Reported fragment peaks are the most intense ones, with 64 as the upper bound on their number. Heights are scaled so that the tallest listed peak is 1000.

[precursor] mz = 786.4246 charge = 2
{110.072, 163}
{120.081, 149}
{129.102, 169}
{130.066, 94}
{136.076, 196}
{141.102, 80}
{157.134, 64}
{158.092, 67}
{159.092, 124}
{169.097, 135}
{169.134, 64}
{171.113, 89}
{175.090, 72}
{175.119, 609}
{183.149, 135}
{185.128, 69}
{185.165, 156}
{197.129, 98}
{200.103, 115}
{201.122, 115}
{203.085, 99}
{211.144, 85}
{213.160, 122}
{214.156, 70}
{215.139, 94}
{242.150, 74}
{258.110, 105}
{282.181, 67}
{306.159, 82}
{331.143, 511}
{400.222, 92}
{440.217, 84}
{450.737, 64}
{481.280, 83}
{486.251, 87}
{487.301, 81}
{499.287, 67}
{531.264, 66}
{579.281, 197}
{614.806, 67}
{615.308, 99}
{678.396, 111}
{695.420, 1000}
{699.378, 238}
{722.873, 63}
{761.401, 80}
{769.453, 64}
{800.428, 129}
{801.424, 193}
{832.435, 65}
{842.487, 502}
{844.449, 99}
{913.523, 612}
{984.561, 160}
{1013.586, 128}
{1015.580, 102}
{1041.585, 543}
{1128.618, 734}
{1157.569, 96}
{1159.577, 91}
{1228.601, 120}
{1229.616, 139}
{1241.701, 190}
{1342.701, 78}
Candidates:
  MAQLSGAAFPPALAAR (prob. 99%)
Mods: none; Formula: C70H114N20O19S; Precursor mass error: +3.6 ppm; Matched intensity: 60%; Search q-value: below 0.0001
Explained peaks: 120.081 imm. F; 141.102 PA-CO internal; 157.134 AL-CO internal; 158.092 y1-NH3; 169.097 PA internal; 175.090 a2; 175.119 y1; 185.128 AL internal; 200.103 AQ internal; 201.122 LS internal; 203.085 b2; 214.156 QL-CO internal; 242.150 QL internal; 282.181 PAL internal; 331.143 b3; 400.222 AQLS internal; 531.264 b5; 678.396 y7-NH3; 695.420 y7; 842.487 y8; 913.523 y9; 984.561 y10; 1041.585 y11; 1128.618 y12; 1241.701 y13

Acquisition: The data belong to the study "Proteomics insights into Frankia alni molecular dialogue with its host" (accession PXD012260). The analysed material came from Frankia alni ACN14a. Sample conditions: strain: ACN14a. enzyme=trypsin. MS used: Q Exactive.